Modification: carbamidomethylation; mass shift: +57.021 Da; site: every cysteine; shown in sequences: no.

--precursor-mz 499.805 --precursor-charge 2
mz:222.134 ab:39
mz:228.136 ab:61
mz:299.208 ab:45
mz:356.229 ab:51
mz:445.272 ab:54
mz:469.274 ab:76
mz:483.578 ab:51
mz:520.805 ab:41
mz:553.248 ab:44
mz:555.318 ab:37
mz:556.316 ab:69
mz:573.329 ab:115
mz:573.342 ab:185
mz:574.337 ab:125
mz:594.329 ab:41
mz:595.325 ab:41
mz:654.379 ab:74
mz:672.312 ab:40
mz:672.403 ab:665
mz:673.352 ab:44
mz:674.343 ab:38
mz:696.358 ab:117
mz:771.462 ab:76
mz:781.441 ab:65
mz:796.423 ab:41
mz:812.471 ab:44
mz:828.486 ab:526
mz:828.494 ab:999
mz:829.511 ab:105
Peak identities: 445.272 (y(4)); 573.342 (y(5)); 672.403 (y(6)); 771.462 (y(7)); 828.494 (y(8)); 228.136 (b(3)); 556.316 (y(5)-NH3)
Possible sequences:
1. AVGVVQNLAK - firm, 99%
Mods: none; Theoretical neutral mass: 997.5920 Da; Explained intensity: 54%; Bonds covered: 5 of 9; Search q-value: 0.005; Precursor neutral mass: 997.595 Da; Order not fixed by the main ion series: A1-V2, N7-K10

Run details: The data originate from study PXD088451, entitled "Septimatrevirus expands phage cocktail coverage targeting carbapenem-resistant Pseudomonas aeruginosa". Digested with trypsin. MS instrument: timsTOF HT.